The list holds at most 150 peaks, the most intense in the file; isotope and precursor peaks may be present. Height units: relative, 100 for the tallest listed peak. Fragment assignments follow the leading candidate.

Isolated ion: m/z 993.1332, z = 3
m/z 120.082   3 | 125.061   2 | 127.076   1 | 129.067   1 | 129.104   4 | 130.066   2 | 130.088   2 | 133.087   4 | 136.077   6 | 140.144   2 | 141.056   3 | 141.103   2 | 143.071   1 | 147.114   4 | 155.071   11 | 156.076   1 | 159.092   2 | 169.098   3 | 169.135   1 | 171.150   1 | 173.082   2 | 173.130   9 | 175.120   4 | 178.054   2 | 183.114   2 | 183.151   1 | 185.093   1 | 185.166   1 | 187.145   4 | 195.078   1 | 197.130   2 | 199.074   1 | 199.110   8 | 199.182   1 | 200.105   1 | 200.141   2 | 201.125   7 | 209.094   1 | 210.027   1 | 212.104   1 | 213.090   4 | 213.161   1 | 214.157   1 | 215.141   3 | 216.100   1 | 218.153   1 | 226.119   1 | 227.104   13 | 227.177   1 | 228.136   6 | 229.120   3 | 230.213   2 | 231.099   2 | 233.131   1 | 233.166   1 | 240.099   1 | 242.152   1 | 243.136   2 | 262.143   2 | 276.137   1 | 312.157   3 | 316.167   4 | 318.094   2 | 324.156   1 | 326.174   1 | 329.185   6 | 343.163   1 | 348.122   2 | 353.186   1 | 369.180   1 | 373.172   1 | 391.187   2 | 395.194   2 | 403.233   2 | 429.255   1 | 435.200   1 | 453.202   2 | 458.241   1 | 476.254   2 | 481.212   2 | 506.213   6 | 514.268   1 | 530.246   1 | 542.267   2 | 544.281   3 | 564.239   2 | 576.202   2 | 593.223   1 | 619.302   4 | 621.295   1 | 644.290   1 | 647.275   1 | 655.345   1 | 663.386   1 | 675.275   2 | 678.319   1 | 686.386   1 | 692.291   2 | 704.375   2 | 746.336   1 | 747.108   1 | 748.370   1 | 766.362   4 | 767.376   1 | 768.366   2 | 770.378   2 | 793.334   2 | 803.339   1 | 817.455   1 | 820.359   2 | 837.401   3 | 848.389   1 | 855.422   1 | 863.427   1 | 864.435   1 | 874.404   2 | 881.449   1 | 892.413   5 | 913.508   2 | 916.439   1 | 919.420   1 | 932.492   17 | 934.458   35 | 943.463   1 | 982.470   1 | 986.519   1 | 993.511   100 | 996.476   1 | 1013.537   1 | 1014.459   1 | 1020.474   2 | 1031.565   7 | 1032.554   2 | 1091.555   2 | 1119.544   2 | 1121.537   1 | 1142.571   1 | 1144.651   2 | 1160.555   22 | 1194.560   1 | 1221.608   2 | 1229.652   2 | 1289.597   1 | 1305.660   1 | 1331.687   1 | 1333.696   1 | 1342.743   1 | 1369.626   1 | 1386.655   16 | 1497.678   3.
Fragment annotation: 147.114 y1 +K, 262.143 y2 +D, 391.187 y3 +E, 506.213 y4 +D, 619.302 y5 +I, 766.362 y6 +F, 837.401 y7 +A, 934.458 y8 +P, 1160.555 y10 +PE, 1289.597 y11 +E, 1386.655 y12 +P, 201.125 b2 +TV, 329.185 b3 +Q, 476.254 b4 +F, 678.319 b6 +SD, 793.334 b7 +D, 892.413 b8 +V, 1020.474 b9 +Q, 1119.544 b10 +V, 129.104 y1-H2O, 130.088 y1-NH3, 373.172 y3-H2O, 916.439 y8-H2O, 1369.626 y12-NH3, 1497.678 y13-H2O, 183.114 b2-H2O, 312.157 b3-NH3, 458.241 b4-H2O, 874.404 b8-H2O, 173.130 a2, 141.103 internal PA-CO, 169.098 internal PA, 187.145 internal TI-CO, 197.130 internal TI-H2O, 199.110 internal EP-CO, 200.141 internal VQ-CO, 209.094 internal EP-H2O, 213.090 internal ET-H2O, 215.141 internal TI, 227.104 internal EP, 228.136 internal VQ, 229.120 internal VE, 231.099 internal ET, 243.136 internal IE, 276.137 internal QF, 316.167 internal PAF, 318.094 internal SDD, 324.156 internal PEP, 343.163 internal DVQ, 395.194 internal PEPA, 429.255 internal PAFI, 453.202 internal EPEP, 542.267 internal PEPAF, 544.281 internal PAFID, 621.295 internal PEPEPA, 120.082 imm F
Peptide: TVQFSDDVQVETIEPEPEPAFIDEDK, 99%
PTMs: none
Elemental formula: C131H197N29O50
Monoisotopic mass: 2976.3764 Da
Mass error: +0.5 ppm
Intensity explained: 46%
Backbone bonds with an ion: 19 of 25
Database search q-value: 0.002
Source protein: Signal transducing adapter molecule 1 (STAM, Q92783)
Species: Homo sapiens

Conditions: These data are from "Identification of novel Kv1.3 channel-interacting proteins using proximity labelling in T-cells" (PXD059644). The sample was obtained from Homo sapiens. Sample conditions: strain: Jurkat clone E6-1; material: cells; medium: RPMI-1640 with 10% FBS. The proteins were cleaved with trypsin. The experiment used Q Exactive as its mass spectrometer. The peak lists were processed by MaxQuant, which moves fragments of known charge to their 1+ m/z.